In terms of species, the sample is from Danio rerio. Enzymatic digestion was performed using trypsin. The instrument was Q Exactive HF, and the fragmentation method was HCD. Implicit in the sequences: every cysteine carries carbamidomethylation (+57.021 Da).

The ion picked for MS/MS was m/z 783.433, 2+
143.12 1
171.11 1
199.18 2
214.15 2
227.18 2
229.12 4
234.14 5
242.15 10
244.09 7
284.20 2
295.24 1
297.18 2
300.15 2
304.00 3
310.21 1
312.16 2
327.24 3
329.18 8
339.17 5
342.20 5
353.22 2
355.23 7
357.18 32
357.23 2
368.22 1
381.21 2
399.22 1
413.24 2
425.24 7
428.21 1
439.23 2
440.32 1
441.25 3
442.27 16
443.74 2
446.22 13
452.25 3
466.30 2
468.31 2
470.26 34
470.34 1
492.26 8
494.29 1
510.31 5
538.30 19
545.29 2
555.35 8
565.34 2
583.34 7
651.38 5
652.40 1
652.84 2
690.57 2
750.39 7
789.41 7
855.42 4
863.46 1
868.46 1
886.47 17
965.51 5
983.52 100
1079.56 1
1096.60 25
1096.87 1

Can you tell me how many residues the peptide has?
Peptide length = 15 residues.

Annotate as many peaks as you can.
m/z 234.14: y2 +SK
m/z 446.22: y4 +PD
m/z 545.29: y5 +V
m/z 789.41: y7 +PF
m/z 886.47: y8 +P
m/z 443.74: y8^2+
m/z 983.52: y9 +P
m/z 492.26: y9^2+
m/z 1096.60: y10 +L
m/z 229.12: b2 +LD
m/z 300.15: b3 +A
m/z 357.18: b4 +G
m/z 470.26: b5 +I
m/z 583.34: b6 +L
m/z 428.21: y4-H2O
m/z 868.46: y8-H2O
m/z 965.51: y9-H2O
m/z 339.17: b4-H2O
m/z 452.25: b5-H2O
m/z 565.34: b6-H2O
m/z 329.18: a4
m/z 442.27: a5
m/z 555.35: a6
m/z 143.12: internal GI-CO
m/z 171.11: internal GI
m/z 199.18: internal IL-CO
m/z 227.18: internal IL
m/z 242.15: internal AGI
m/z 244.09: internal DAG
m/z 284.20: internal GIL
m/z 312.16: internal VPD
m/z 355.23: internal AGIL
m/z 439.23: internal PPPF
m/z 441.25: internal PPFV
m/z 538.30: internal PPPFV

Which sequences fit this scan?
LDAGILPPPFVPDSK
Probability: 99%

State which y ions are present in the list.
y2, y4, y5, y7, y8, y9 and y10.

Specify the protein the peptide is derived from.
G protein-coupled receptor kinase (grk1a, Q1XHM0), residues 464 to 478.

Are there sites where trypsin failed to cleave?
None were missed.